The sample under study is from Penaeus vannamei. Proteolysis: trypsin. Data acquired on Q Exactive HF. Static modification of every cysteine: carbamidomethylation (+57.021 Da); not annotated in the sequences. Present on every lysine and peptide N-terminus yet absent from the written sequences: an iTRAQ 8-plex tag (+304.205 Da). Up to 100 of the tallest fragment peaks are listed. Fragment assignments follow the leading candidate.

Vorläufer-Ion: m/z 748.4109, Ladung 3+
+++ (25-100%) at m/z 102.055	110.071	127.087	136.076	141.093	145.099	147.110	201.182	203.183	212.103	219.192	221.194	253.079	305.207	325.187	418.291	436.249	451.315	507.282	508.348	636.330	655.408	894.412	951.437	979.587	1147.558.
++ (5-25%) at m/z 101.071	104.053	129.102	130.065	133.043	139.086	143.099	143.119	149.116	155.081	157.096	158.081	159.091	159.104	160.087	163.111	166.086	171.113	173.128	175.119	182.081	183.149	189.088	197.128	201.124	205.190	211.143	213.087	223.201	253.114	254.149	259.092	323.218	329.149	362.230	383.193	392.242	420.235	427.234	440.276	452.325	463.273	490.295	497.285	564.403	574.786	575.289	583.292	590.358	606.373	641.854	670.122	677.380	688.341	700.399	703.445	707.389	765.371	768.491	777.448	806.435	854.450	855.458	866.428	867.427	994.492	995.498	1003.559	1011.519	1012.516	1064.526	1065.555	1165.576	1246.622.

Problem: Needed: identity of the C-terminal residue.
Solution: Lysine (K)

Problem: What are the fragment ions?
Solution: y1 = 451.315 | y2 = 508.348 | y3 = 655.408 | y4 = 768.491 | y6 = 979.587 | y6++ = 490.295 | y8++ = 590.358 | b1 = 436.249 | b2 = 507.282 | b3 = 636.330 | b4 = 765.371 | b5 = 894.412 | b6 = 951.437 | b7 = 1064.526 | b8 = 1165.576 | b8-H2O = 1147.558 | b9-H2O = 1246.622 | PNL internal = 325.187 | imm(E) = 102.055 | imm(M) = 104.053

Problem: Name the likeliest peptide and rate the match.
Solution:
1. MAEEEGLTVPNLFGK: very strong, 99%

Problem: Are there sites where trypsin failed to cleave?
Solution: The peptide contains none.

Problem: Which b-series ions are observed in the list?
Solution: b1, b2, b3, b4, b5, b6, b7 and b8.

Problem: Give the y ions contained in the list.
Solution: y1, y2, y3, y4, y6 and y8.